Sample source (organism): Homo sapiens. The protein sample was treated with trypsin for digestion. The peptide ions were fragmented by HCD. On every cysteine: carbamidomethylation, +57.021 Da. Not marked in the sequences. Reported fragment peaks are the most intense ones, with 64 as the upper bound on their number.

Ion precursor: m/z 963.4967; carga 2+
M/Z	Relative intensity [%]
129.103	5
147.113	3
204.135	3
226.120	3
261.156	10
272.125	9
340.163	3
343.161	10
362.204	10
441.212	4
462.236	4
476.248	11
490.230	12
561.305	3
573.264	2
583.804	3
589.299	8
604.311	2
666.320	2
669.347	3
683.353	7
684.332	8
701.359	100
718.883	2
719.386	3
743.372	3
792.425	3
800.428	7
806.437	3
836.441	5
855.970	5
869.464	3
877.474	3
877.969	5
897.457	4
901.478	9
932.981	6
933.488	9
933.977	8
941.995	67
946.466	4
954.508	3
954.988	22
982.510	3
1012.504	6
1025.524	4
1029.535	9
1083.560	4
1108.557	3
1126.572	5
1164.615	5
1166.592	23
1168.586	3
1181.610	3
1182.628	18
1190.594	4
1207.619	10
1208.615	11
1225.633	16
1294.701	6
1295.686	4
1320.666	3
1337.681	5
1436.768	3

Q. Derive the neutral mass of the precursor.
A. Neutral mass = 2 × (m/z − 1.00728) = 1924.979 Da.

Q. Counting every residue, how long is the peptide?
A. 18 residues.

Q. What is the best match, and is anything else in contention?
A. {"GDVAFVK(carb)HQTVPQNTGGK": 0.99}

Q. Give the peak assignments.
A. 701.359 y7, 1166.592 y11, 954.988 prec-NH3++, 1225.633 b11, 490.230 b5, 1208.615 b11-NH3, 476.248 y5, 362.204 y4, 261.156 y3, 1207.619 b11-H2O, 343.161 b4, 272.125 b3, 1029.535 y10, 901.478 y9, 589.299 b6, 684.332 y7-NH3, 800.428 y8, 683.353 y7-H2O, 1012.504 y10-NH3, 877.969 y16++ M+1, 129.103 y1-H2O, 1126.572 b10, 1337.681 y12, 897.457 b8, 1025.524 b9, 462.236 a5, 441.212 int. PQNT, 792.425 y14++, 340.163 int. PQN, 204.135 y2, 561.305 a6, 1108.557 b10-H2O, 869.464 a8, 583.804 y11++, 877.474 y16++, 226.120 int. PQ, 669.347 y12++, 719.386 y13++ M+1, 743.372 b7-NH3, 147.113 y1, 1436.768 y13, 1320.666 y12-NH3, 604.311 y6, 718.883 y13++

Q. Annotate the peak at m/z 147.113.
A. The peak at m/z 147.113 is y1: the last residue (K), charge 1+.

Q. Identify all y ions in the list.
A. y1, y2, y3, y4, y5, y6, y7, y8, y9, y10, y11, y12, y13, y14 and y16.